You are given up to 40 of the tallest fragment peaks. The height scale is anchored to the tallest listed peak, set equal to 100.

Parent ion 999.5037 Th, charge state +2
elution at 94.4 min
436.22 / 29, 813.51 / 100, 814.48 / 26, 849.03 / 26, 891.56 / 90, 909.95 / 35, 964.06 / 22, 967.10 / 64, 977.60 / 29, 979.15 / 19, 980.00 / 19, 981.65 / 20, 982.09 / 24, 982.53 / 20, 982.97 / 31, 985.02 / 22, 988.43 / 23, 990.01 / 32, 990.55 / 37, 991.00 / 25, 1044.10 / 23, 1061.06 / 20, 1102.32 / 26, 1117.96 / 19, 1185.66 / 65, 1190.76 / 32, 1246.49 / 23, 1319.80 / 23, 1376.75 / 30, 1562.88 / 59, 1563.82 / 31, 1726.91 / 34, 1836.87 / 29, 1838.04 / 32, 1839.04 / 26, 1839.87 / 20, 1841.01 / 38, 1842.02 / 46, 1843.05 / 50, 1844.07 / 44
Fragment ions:
| m/z | ion |
|---|---|
| 813.51 | y7 |
| 1190.76 | y10 +YVD |
| 1319.80 | y11 +E |
| 1376.75 | y12 +G |
| 1562.88 | y13 +W |
| 436.22 | b1 +[TMTpro]-M |
| 1185.66 | b7 |
| 1726.91 | b12 |
| 990.55 | p-H2O++ |
| 814.48 | y7 isotope |
| 1563.82 | y13 isotope |
Putative peptide: [TMTpro]-MWGEYVDNTNLVPR (0.85)
PTMs: a TMTpro tag on the N-terminus
Chemical formula: C83[13C]7H137N21[15N]2O26S
Theoretical neutral mass: 1997.0001 Da
Mass error: -3.6 ppm
Bond coverage: 6 of 13
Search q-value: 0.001
Measured neutral mass: 1996.993 Da

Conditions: Sample species: Macaca mulatta. The sample: run type: fraction series; material: seminal fluid; mixed conditions: pre-THC, moderate THC, heavy THC and post-discontinuation samples plus pooled reference. Proteins were subjected to digestion with trypsin. Instrument = Orbitrap Fusion. Fragment masses are of low resolution, good to about 0.5 m/z.